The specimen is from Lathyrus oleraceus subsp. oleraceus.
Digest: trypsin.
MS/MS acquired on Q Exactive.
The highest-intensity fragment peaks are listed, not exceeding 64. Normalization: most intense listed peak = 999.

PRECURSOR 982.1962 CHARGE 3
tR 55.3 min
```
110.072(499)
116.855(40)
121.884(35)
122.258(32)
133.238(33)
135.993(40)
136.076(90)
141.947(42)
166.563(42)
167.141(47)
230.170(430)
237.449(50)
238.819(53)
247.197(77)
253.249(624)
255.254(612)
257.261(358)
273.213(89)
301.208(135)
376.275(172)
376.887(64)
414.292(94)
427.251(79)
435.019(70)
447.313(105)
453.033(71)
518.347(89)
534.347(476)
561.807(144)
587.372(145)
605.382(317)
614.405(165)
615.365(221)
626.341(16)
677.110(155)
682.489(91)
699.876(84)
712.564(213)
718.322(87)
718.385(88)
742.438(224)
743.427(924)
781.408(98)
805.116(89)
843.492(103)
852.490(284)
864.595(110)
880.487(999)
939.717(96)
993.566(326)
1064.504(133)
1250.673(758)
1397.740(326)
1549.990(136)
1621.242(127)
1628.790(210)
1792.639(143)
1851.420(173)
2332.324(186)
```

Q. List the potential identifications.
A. (+229.16)-AVSGAQHIEQFYSQVVQTHASAK(+229.16) (99%)

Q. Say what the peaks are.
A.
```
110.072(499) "imm H"
116.855(40) "?"
121.884(35) "?"
122.258(32) "?"
133.238(33) "?"
135.993(40) "?"
136.076(90) "imm Y"
141.947(42) "?"
166.563(42) "?"
167.141(47) "?"
230.170(430) "whole tag"
237.449(50) "?"
238.819(53) "?"
247.197(77) "?"
253.249(624) "?"
255.254(612) "?"
257.261(358) "?"
273.213(89) "a1"
301.208(135) "b1"
376.275(172) "y1"
376.887(64) "?"
414.292(94) "?"
427.251(79) "?"
435.019(70) "?"
447.313(105) "y2"
453.033(71) "?"
518.347(89) "?"
534.347(476) "y3"
561.807(144) "b9^2"
587.372(145) "y4-H2O"
605.382(317) "y4"
614.405(165) "?"
615.365(221) "b5"
626.341(16) "?"
677.110(155) "?"
682.489(91) "?"
699.876(84) "?"
712.564(213) "?"
718.322(87) "?"
718.385(88) "?"
742.438(224) "y5"
743.427(924) "b6"
781.408(98) "?"
805.116(89) "?"
843.492(103) "y6"
852.490(284) "a7"
864.595(110) "?"
880.487(999) "b7"
939.717(96) "?"
993.566(326) "b8"
1064.504(133) "?"
1250.673(758) "b10"
1397.740(326) "b11"
1549.990(136) "?"
1621.242(127) "?"
1628.790(210) "?"
1792.639(143) "?"
1851.420(173) "?"
2332.324(186) "?"
```

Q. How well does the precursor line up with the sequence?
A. The calculated m/z comes out at 982.1942, for an error of +2.0 ppm.

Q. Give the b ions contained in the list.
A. b1, b5, b6, b7, b8, b9, b10 and b11.

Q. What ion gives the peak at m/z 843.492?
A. m/z 843.492 is labelled y6, which refers to the last 6 residues (THASAK), charge 1+.

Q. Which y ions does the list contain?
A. y1, y2, y3, y4, y5 and y6.